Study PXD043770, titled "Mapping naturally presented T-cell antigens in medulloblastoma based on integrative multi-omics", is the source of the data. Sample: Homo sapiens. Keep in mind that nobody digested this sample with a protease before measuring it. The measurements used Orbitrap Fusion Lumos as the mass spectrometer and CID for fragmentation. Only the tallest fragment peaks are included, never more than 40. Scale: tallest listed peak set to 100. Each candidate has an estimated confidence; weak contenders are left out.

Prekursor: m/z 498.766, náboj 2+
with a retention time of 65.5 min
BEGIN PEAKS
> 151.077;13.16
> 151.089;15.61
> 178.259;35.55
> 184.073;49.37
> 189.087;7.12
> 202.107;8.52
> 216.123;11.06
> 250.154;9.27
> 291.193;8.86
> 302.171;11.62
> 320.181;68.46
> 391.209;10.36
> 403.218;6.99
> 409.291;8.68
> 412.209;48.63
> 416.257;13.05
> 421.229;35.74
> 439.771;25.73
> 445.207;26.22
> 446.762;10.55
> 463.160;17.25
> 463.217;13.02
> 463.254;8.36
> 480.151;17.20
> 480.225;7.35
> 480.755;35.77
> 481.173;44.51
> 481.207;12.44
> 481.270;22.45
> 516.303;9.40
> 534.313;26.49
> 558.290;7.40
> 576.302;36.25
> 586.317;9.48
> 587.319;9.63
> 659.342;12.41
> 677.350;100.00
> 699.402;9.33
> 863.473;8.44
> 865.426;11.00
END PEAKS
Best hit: EYAVLTSTI (firm, 98%)
Molecular formula: C45H73N9O16
Theoretical neutral mass: 995.5175 Da
Cleavages seen: 4 of 8
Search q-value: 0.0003
Measured neutral mass: 995.517 Da
Peak annotations:
189.087: internal-TS
302.171: y3-H2O
320.181: y3
403.218: y4-H2O
421.229: y4
445.207: b4-H2O
463.217: b4
516.303: y5-H2O
534.313: y5
558.290: b5-H2O
576.302: b5
659.342: b6-H2O
677.350: b6
865.426: b8